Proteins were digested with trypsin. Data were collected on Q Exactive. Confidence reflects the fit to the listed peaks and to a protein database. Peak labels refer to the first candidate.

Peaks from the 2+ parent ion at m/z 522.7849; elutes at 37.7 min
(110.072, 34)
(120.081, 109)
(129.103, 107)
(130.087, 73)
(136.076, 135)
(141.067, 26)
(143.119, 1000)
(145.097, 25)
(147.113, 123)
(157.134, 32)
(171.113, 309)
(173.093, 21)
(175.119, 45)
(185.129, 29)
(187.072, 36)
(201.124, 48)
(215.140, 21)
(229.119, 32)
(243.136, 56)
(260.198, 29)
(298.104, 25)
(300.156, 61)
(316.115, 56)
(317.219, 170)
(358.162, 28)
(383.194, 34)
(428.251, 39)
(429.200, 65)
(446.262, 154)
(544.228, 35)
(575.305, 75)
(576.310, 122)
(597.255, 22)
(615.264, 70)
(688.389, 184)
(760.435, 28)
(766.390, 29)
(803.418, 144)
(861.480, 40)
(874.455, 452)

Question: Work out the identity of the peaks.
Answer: 147.113 y1; 260.198 y2; 317.219 y3; 446.262 y4; 575.305 y5; 688.389 y6; 803.418 y7; 874.455 y8; 171.113 b2; 129.103 y1-H2O; 130.087 y1-NH3; 428.251 y4-H2O; 143.119 a2; 187.072 int. AD; 201.124 int. DL-CO; 215.140 int. LE-CO; 229.119 int. DL; 243.136 int. LE; 298.104 int. EEG-H2O; 300.156 int. ADL; 316.115 int. EEG; 358.162 int. DLE; 429.200 int. ADLE

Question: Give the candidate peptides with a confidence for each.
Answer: AVADLEEGIK (99%)